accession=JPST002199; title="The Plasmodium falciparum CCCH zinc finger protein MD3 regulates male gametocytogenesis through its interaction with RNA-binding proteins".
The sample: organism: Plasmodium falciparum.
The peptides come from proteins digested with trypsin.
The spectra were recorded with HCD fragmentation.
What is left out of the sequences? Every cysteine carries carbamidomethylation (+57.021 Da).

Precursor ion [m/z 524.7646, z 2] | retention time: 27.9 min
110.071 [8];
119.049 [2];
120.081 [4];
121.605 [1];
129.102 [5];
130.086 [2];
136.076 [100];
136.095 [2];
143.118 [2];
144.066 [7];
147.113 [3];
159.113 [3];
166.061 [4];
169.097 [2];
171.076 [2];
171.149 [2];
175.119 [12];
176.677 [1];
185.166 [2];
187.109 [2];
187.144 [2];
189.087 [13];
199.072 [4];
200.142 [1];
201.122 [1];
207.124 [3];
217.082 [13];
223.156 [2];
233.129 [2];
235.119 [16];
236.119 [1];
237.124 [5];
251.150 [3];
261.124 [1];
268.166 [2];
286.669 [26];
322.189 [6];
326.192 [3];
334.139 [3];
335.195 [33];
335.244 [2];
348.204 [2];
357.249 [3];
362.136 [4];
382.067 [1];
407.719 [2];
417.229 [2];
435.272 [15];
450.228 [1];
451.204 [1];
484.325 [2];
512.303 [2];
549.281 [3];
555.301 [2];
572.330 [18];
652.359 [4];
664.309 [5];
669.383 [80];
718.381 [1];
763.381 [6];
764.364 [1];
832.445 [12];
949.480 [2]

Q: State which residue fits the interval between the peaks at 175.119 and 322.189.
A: The residue mass of phenylalanine (F) is 147.068, which matches the gap of 147.070.

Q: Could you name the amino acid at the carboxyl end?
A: Arginine (R)

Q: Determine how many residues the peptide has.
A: Number of residues: 8.

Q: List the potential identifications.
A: DTYPHLFR, very strong

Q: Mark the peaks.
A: 136.076 immonium Y, 669.383 y5, 335.195 y5++, 286.669 y4++, 572.330 y4, 235.119 int PH, 435.272 y3, 189.087 a2, 217.082 b2, 175.119 y1, 832.445 y6, 110.071 immonium H, 322.189 y2, 199.072 b2-H2O, 652.359 y5-NH3, 362.136 b3-H2O, 120.081 immonium F, 251.150 int HL, 207.124 int PH-CO, 348.204 int PHL, 223.156 int HL-CO, 555.301 y4-NH3, 233.129 int YP-CO, 236.119 int PH iso1, 261.124 int YP

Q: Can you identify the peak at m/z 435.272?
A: For m/z 435.272, the assignment is y3: the last 3 residues (LFR), charge 1+.

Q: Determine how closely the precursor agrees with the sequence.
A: The calculated m/z is 524.7642, so the error is +0.8 ppm.

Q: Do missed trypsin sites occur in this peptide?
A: It has none.